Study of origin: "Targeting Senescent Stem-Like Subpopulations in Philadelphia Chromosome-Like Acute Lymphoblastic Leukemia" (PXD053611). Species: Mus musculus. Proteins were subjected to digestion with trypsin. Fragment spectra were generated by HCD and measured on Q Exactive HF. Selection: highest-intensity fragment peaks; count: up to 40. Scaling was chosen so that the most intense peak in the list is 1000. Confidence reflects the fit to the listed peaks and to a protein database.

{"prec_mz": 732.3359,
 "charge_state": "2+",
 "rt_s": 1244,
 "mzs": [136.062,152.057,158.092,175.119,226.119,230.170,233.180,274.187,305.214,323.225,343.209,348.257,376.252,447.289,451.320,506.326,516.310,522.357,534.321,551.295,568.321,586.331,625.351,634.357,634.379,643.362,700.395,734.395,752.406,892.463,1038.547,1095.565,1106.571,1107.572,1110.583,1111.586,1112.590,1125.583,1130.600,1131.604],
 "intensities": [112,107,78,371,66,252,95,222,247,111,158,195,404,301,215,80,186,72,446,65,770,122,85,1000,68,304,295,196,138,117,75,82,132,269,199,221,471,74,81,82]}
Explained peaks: y1 +R at 175.12, y2 +V at 274.19, b1 +(tmtpro)-A at 376.25, b2 +A at 447.29, b3 +S at 534.32, y1-NH3 at 158.09, y3-H3PO4 at 343.21, y5-H3PO4 at 568.32, b3-H2O at 516.31, b5-H3PO4 at 700.40, a1 at 348.26, a3 at 506.33, int(PQ) at 226.12, whole tag at 305.21
Peptide: (tmtpro)-AASPS(ph)PQS(ph)VR
Probability correct: 60%
Alternative assignments: (tmtpro)-AAS(ph)PSPQS(ph)VR, 35%
Too few site-determining ions to place the modification firmly.
From protein: Serine/arginine repetitive matrix protein 1 (Srrm1, Q52KI8)
Residues: 777-786
Organism: Mus musculus
Measured neutral mass: 1462.657 Da